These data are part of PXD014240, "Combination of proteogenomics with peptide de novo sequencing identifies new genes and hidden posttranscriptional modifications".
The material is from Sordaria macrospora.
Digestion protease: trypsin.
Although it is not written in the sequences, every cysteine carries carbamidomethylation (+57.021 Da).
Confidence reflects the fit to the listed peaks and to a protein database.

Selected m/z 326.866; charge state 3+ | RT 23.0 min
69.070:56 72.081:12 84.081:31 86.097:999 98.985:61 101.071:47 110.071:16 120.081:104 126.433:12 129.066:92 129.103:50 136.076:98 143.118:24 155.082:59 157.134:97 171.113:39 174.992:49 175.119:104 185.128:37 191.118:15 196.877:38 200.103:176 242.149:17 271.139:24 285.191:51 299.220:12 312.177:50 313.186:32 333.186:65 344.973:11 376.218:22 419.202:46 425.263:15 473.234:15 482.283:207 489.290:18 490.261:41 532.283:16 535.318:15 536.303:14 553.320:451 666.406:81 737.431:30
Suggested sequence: IGAAIAGLHR
Assignment confidence: near certain, 99%
Mods: none
Explained intensity: 74%
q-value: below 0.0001
Protein: EKC/KEOPS complex subunit BUD32 (SMACR_06510, A0A8S8ZGG4)
Species: Sordaria macrospora
Neutral mass: 977.576 Da
What each peak is:
69.070 56 none
72.081 12 none
84.081 31 none
86.097 999 imm L/I
98.985 61 none
101.071 47 GA-CO internal
110.071 16 imm H
120.081 104 none
126.433 12 none
129.066 92 GA internal
129.103 50 none
136.076 98 none
143.118 24 a2
155.082 59 none
157.134 97 AI-CO internal
171.113 39 b2
174.992 49 none
175.119 104 y1
185.128 37 AI internal
191.118 15 none
196.877 38 none
200.103 176 GAA internal
242.149 17 b3
271.139 24 none
285.191 51 a4
299.220 12 none
312.177 50 y2
313.186 32 b4
333.186 65 none
344.973 11 none
376.218 22 none
419.202 46 none
425.263 15 y3
473.234 15 none
482.283 207 y4
489.290 18 none
490.261 41 none
532.283 16 none
535.318 15 none
536.303 14 none
553.320 451 y5
666.406 81 y6
737.431 30 y7